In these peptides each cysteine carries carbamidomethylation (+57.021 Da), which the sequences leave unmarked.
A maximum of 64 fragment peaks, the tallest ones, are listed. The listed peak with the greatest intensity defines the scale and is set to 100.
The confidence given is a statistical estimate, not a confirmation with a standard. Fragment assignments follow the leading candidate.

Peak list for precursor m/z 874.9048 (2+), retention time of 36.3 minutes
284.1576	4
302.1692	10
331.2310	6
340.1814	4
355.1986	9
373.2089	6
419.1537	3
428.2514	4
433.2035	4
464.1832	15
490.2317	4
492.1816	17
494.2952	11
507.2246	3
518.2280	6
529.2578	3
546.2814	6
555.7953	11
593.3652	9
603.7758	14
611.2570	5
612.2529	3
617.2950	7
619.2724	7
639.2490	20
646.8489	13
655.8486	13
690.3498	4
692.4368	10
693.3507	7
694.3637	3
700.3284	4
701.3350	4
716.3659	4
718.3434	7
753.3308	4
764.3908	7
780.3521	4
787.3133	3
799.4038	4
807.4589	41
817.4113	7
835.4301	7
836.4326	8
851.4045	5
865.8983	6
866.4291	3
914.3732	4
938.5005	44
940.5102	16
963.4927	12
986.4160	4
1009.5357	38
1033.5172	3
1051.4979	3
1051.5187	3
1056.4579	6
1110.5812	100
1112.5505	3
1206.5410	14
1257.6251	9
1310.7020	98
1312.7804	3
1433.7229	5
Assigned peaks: b5 at 639.2490; b4 at 492.1816; y8 at 963.4927; y10 at 1257.6251; y7 iso1 at 836.4326; y7 at 835.4301; y6 at 764.3908; y5 at 693.3507; y7-H2O at 817.4113; y4 at 546.2814; b9 at 1056.4579; precursor-H2O²⁺ at 865.8983; a5 at 611.2570; b7 at 914.3732; y3 at 433.2035; y4-NH3 at 529.2578
First choice: [-17.0265]-QQDHFFQAAFLEER
Assignment confidence: very strong, 99%
Also possible: none found
PTMs: cyclisation to pyroglutamate on the N-terminus
Elemental formula: C80H109N21O24
Calculated mass: 1747.7954 Da
Intensity explained: 18%
Source protein: Pleckstrin (Plek, Q9JHK5)
Protein positions: 76-89
Species: Mus musculus

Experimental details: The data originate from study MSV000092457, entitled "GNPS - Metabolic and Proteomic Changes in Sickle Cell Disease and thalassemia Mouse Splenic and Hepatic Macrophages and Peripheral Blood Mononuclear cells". Biological source: Mus musculus. Experimental condition: material: spleen macrophages; health: beta-thalassemia; genotype: Hbbth3/+ (heterozygous beta1/beta2 globin deletion). The protease here was trypsin. The spectra were recorded on timsTOF Pro 2.